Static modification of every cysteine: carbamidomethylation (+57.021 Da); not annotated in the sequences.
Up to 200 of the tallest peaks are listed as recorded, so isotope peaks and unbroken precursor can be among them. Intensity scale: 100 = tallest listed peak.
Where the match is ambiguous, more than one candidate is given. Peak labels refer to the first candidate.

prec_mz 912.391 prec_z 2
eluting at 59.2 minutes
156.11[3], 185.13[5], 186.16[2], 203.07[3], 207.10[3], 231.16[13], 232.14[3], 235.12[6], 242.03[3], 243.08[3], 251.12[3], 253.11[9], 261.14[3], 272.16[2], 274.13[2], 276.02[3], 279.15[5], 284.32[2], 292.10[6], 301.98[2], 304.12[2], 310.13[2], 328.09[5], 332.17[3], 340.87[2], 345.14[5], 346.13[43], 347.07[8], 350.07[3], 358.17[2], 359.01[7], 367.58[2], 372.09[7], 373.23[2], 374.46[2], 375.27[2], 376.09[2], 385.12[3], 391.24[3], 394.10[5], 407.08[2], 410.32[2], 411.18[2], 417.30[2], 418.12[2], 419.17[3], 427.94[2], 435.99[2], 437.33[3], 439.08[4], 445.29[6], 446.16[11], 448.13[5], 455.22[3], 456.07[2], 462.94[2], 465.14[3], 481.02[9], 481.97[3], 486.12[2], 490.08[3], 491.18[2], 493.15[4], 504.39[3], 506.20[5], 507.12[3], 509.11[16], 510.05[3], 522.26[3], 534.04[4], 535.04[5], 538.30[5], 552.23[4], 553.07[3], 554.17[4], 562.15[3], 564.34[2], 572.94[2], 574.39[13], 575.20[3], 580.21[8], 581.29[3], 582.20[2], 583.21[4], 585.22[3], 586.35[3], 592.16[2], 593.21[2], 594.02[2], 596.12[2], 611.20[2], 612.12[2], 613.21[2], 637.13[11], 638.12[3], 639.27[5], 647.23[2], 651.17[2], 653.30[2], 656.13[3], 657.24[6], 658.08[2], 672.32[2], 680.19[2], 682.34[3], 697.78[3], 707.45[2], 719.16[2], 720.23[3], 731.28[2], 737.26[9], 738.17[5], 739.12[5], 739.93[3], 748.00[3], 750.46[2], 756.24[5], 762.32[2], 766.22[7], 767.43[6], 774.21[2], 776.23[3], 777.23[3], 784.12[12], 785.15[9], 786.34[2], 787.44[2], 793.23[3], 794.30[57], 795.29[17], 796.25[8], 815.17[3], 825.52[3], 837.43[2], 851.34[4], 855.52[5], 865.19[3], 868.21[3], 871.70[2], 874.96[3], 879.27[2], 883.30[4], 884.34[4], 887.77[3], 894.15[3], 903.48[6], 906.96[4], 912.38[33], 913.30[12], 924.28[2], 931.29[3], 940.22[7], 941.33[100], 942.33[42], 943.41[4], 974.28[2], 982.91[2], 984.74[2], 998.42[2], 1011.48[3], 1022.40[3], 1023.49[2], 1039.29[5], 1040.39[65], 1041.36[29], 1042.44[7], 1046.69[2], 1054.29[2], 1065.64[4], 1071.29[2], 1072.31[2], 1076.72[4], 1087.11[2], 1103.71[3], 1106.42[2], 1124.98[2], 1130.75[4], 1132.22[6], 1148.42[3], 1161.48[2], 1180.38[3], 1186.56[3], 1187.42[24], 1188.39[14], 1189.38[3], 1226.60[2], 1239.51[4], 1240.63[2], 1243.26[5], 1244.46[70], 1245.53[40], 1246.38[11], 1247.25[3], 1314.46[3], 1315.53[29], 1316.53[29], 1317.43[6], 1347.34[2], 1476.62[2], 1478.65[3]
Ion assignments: 185.13 is y1; 272.16 is y2; 446.16 is y4; 574.39 is y5; 737.26 is y6; 794.30 is y7; 941.33 is y8; 1040.39 is y9; 1187.42 is y10; 1244.46 is y11; 1315.53 is y12; 1478.65 is y13; 231.16 is b2; 346.13 is b3; 509.11 is b4; 580.21 is b5; 637.13 is b6; 784.12 is b7; 883.30 is b8; 720.23 is y6-17; 776.23 is y7-18; 777.23 is y7-17; 1022.40 is y9-18; 328.09 is b3-18; 562.15 is b5-18; 766.22 is b7-18; 203.07 is a2; 481.02 is a4; 756.24 is a7; 510.05 is b4 M+1; 575.20 is y5 M+1; 581.29 is b5 M+1; 638.12 is b6 M+1; 738.17 is y6 M+1; 795.29 is y7 M+1; 942.33 is y8 M+1; 1041.36 is y9 M+1; 1188.39 is y10 M+1; 1245.53 is y11 M+1; 1316.53 is y12 M+1
Candidates: {"DDDYAGFVFGYQSSSR[Label:13C(6)15N(4)]": "99%"}
Mods: a heavy SILAC label on R16
Elemental formula: C74[13C]6H108N16[15N]4O29
Intensity explained: 57%
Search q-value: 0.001
Measured neutral mass: 1822.767 Da

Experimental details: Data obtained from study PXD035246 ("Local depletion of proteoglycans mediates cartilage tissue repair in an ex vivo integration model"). The sample analysed here came from Sus scrofa domesticus. Conditions of this sample: material: articular cartilage explant; medium: SILAC DMEM with 10% dialyzed FBS, heavy arginine and lysine. Proteolytic enzyme: trypsin. Setup: Orbitrap Fusion Lumos, HCD. Expect fragment mass errors of up to 0.5 m/z.